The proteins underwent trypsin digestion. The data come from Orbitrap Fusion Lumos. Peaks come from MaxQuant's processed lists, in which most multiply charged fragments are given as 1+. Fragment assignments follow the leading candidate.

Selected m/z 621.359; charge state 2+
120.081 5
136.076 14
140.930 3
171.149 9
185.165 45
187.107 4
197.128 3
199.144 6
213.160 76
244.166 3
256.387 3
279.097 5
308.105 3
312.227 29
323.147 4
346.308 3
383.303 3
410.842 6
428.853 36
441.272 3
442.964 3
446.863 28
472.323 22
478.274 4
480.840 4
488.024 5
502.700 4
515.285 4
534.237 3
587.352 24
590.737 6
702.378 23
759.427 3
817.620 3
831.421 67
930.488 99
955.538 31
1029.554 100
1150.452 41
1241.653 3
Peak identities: 472.323 -> y4, 587.352 -> y5, 702.378 -> y6, 831.421 -> y7, 930.488 -> y8, 1029.554 -> y9, 515.285 -> y9^2+, 213.160 -> b2, 312.227 -> b3, 185.165 -> a2, 171.149 -> internal VV-CO, 199.144 -> internal VV, 441.272 -> internal LVVE
Candidate: VLVVEDN[Deamidated]ALLR - almost certain, 99%
Chemical formula: C55H96N14O18 | Explained intensity: 68% | Bonds covered: 6 of 10 | Order taken from the database: V1-L2, A8-R11